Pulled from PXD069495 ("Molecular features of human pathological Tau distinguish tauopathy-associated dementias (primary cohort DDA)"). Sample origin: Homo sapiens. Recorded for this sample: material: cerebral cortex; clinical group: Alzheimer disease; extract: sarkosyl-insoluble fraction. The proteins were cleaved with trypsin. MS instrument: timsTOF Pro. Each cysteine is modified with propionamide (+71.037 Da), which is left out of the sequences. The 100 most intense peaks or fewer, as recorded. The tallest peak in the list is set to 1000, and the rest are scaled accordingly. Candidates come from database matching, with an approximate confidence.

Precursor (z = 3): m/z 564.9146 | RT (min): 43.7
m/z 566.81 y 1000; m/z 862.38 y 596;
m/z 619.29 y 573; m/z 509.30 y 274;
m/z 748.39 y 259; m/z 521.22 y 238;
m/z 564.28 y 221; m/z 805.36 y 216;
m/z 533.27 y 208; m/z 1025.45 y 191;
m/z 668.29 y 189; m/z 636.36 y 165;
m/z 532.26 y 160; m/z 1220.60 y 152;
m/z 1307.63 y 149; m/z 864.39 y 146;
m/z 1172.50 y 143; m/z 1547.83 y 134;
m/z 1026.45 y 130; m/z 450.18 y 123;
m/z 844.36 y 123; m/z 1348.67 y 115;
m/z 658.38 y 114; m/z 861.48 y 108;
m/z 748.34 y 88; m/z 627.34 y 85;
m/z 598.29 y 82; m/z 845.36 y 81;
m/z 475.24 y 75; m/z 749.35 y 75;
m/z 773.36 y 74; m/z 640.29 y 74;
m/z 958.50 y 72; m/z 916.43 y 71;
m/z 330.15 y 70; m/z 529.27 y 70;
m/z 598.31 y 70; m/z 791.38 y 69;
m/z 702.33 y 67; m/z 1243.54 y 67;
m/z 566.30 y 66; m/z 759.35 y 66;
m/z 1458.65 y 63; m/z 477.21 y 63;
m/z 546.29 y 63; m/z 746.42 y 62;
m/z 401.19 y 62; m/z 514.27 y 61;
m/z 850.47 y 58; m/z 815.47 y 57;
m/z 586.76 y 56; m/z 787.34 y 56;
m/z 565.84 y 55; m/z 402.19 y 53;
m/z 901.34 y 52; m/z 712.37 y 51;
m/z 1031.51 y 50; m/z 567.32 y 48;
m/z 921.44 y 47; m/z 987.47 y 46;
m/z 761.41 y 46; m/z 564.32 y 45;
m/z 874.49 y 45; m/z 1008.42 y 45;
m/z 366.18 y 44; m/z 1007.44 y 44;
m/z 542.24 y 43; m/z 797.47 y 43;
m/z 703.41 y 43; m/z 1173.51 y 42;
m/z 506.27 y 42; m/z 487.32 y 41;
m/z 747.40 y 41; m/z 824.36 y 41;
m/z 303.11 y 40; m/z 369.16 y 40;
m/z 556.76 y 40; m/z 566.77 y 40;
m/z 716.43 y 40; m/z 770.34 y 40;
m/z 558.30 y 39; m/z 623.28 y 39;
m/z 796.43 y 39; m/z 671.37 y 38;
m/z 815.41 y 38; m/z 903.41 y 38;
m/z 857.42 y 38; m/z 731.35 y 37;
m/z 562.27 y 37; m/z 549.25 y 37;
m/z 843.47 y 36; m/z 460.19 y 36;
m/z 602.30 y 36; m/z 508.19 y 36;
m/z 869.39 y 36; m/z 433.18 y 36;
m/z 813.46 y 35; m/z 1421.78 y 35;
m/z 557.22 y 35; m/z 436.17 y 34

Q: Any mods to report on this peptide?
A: No reportable modification.

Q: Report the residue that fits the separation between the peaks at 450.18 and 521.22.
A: The residue matching the gap of 71.04 is alanine (A), residue mass 71.04.

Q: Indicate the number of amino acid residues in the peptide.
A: Length: 14 residues.

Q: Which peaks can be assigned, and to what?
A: 303.11 = b2, 366.18 = int. FAF, 450.18 = b3, 475.24 = y3, 521.22 = b4, 532.26 = y4, 586.76 = y10^2, 619.29 = y5, 640.29 = a5, 668.29 = b5, 748.34 = y6, 749.35 = y6 isotope, 787.34 = y7-H2O, 805.36 = y7, 844.36 = y8-H2O, 845.36 = y8-H2O isotope, 862.38 = y8, 1007.44 = y9-H2O, 1008.42 = y9-NH3, 1025.45 = y9, 1026.45 = y9 isotope, 1172.50 = y10, 1173.51 = y10 isotope, 1243.54 = y11

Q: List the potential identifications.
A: CQFAFYGGESGYHR
Match confidence: confident, 99%

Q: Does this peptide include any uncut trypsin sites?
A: It has none.